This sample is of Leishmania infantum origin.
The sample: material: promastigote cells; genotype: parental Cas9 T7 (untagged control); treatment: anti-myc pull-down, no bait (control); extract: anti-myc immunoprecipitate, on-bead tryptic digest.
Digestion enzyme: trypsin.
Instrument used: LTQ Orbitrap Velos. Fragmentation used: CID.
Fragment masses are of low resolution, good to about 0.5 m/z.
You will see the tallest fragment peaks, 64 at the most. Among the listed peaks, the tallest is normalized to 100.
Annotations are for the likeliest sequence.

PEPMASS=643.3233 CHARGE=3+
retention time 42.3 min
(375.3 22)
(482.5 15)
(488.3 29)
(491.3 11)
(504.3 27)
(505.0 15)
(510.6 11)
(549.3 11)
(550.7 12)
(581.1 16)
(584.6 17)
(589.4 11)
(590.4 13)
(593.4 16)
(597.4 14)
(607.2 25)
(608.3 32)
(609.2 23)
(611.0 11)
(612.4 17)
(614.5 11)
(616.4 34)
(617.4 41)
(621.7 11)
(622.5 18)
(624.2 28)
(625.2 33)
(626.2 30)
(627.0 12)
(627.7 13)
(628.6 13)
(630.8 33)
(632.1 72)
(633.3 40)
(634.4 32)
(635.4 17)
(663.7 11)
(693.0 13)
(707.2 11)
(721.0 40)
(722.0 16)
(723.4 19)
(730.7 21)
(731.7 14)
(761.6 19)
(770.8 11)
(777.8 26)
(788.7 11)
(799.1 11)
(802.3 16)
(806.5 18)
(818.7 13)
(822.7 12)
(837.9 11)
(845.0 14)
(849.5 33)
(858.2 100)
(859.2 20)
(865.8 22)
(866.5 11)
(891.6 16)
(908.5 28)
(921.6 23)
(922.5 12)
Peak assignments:
y3 375.3
y4 488.3
y7 806.5
y8 921.6
y10++ 584.6
y12++ 730.7
y14++ 822.7
y15++ 858.2
b7 761.6
b8 908.5
b9++ 504.3
b11++ 590.4
b13++ 721.0
y5-H2O 617.4
y8 isotope 922.5
Leading candidate: NVAALYEFVDGNFLNNK
Chance of being right: 99%
Mods: none; Protein match: Large ribosomal subunit protein uL29m (LINF_040007800, A0A6L0WI83); Protein positions: 9-25; Taxon: Leishmania infantum; Observed mass: 1926.948 Da; Specificity: one end was not made by the enzyme